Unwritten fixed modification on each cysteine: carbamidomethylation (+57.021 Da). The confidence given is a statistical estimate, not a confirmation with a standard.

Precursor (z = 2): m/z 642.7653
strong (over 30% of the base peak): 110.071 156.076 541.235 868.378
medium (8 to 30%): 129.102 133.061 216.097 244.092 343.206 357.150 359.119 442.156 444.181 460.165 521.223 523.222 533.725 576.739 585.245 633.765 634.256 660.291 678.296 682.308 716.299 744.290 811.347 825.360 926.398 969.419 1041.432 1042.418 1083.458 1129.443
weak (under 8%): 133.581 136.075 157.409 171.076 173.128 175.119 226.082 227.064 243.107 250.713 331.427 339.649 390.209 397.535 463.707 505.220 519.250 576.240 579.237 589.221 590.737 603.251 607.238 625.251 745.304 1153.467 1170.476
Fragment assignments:
156.076 → y1
243.107 → y2
357.150 → y4
444.181 → y5
541.235 → y6
678.296 → y7
339.649 → y7++
825.360 → y8
926.398 → y9
463.707 → y9++
1041.432 → y10
521.223 → y10++
585.245 → y11++
244.092 → b2
359.119 → b3
460.165 → b4
607.238 → b5
744.290 → b6
1042.418 → b10
1129.443 → b11
523.222 → y6-H2O
660.291 → y7-H2O
576.240 → y11-H2O++
576.739 → y11-NH3++
226.082 → b2-H2O
227.064 → b2-NH3
442.156 → b4-H2O
589.221 → b5-H2O
216.097 → a2
579.237 → a5
716.299 → a6
633.765 → precursor-H2O++
634.256 → precursor-NH3++
110.071 → imm. H
Likeliest peptide: DQDTFHPSGGSH [firm, 99%]
Modified residues: none; Chemical formula: C53H73N17O21; Theoretical neutral mass: 1283.5167 Da; Intensity explained: 72%; Backbone bonds with an ion: 10 of 11; Source protein: CD44 antigen (CD44, P16070); Position in protein: 605-616; Protein's organism: Homo sapiens; Observed mass: 1283.516 Da; Order not shown by the fragments: none

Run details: The sample under study is from Homo sapiens. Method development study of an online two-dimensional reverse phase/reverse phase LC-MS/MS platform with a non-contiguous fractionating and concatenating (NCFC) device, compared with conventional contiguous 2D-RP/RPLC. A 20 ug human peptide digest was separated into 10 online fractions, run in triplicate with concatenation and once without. Conditions of this sample: fraction: 03. Precursor fragmentation: HCD.